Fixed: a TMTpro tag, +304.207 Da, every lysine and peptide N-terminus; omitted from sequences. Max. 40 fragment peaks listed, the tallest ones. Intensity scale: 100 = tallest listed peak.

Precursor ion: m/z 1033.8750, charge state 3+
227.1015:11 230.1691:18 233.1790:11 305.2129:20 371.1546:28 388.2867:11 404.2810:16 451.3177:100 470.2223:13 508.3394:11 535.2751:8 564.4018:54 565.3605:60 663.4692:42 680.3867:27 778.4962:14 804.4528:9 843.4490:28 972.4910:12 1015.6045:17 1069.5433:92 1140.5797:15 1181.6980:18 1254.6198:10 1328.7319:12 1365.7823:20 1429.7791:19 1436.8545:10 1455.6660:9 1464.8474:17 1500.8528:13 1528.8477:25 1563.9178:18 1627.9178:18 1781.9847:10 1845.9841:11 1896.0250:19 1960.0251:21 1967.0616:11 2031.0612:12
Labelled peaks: 451.3177 (y1 +K), 508.3394 (y2 +G), 565.3605 (y3 +G), 680.3867 (y4 +D), 843.4490 (y5 +Y), 972.4910 (y6 +E), 1069.5433 (y7 +P), 535.2751 (y7++), 1140.5797 (y8 +A), 1254.6198 (y9 +N), 404.2810 (b1 +V), 1181.6980 (b5), 1328.7319 (b6 +M(ox)), 1429.7791 (b7 +T), 1528.8477 (b8 +V), 1627.9178 (b9 +V), 1845.9841 (b10 +W(diox)), 1960.0251 (b11 +N), 2031.0612 (b12 +A), 1455.6660 (y10-NH3), 1365.7823 (b7-CH4SO), 1464.8474 (b8-CH4SO), 1563.9178 (b9-CH4SO), 1781.9847 (b10-CH4SO), 1896.0250 (b11-CH4SO), 1967.0616 (b12-CH4SO), 1500.8528 (a8), 227.1015 (internal PE), 305.2129 (tag ion)
Suggested sequence: VSKEEM(ox)TVVW(diox)NAPEYDGGK
Posterior probability: 0.90
Competing matches: none
Modifications: oxidation on M6 and dioxidation on W10; Elemental formula: C118[13C]21H218N26[15N]6O44S; Theoretical neutral mass: 3098.6052 Da; Bond coverage: 15 of 18; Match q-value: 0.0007; From protein: Titin (Ttn, A2ASS6); Protein positions: 20196-20214

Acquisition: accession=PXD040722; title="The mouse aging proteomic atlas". organism=Mus musculus. Experimental condition: strain: C57BL/6J; genotype: wild type; mixed in run: ages 6, 15, 24 and 30 months. The digestion used trypsin. Acquisition was done on Orbitrap Fusion Lumos.